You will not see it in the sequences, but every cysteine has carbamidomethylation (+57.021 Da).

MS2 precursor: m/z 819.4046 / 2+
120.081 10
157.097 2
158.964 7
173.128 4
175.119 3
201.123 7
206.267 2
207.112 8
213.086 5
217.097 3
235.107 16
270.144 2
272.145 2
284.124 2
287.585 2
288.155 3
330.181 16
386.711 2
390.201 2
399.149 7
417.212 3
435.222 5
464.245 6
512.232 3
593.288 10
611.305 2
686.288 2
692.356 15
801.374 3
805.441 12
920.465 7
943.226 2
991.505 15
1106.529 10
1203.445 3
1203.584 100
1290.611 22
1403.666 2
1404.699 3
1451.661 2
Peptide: FSLSPDADIVETSTR
P(correct): 0.99
Molecular formula: C70H112N18O27
Monoisotopic mass: 1636.7944 Da
Precursor error: +0.1 ppm
Explained intensity: 90%
Cleavages seen: 11 of 14
Taxon: Nitrososphaera viennensis
Residues the ladder does not order: F1-S2, T12-T14
Ions assigned: 120.081 imm(F); 173.128 internal SL-CO; 175.119 y1; 201.123 internal SL; 207.112 a2; 213.086 internal PD; 217.097 b2-H2O; 235.107 b2; 270.144 internal SLS-H2O; 284.124 internal PDA; 288.155 internal SLS; 330.181 b3-H2O; 399.149 internal PDAD; 417.212 b4-H2O; 435.222 b4; 464.245 y4; 512.232 internal PDADI; 593.288 y5; 611.305 internal PDADIV; 692.356 y6; 805.441 y7; 920.465 y8; 991.505 y9; 1106.529 y10; 1203.584 y11; 1290.611 y12

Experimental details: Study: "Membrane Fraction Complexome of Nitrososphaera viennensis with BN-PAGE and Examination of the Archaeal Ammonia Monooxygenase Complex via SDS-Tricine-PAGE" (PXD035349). This one is from Nitrososphaera viennensis EN76. Experimental condition: strain: EN76; material: membrane fraction; medium: freshwater medium with ammonium chloride and pyruvate; setting: continuous bioreactor culture; extract: n-dodecyl-beta-D-maltoside solubilised membrane proteins, gel bands. Peptides were produced with trypsin as the protease. MS used: Q Exactive HF. Multiply charged fragments may be listed at their singly charged m/z, since the data were charge-deconvoluted.